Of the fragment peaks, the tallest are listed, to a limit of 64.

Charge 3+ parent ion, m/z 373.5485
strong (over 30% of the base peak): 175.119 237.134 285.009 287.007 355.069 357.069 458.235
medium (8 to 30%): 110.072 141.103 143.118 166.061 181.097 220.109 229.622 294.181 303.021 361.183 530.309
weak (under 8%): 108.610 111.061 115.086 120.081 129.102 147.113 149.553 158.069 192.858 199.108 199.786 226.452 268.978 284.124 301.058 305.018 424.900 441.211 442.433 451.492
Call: VHPTLIPADR - 0.90
Mods: none
Theoretical neutral mass: 1117.6244 Da
Error: -0.6 ppm
Explained intensity: 33%
Bond coverage: 4 of 9
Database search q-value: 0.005
Annotation: 458.24 = y4, 237.13 = b2, 175.12 = y1, 229.62 = y4(2+), 361.18 = y3, 181.10 = y3(2+), 110.07 = imm(H), 530.31 = b5-H2O, 441.21 = y4-NH3, 284.12 = internal PAD

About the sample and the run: Conditions of this sample: organism: Homo sapiens; strain: HEK293T; material: cells; genotype: overexpression of Flag-tagged p27 (CDKN1B); treatment: IgG control immunoprecipitation; extract: immunoprecipitate. The proteins had been digested by trypsin. The mass spectrometer used was Q Exactive HF, with HCD as the fragmentation method.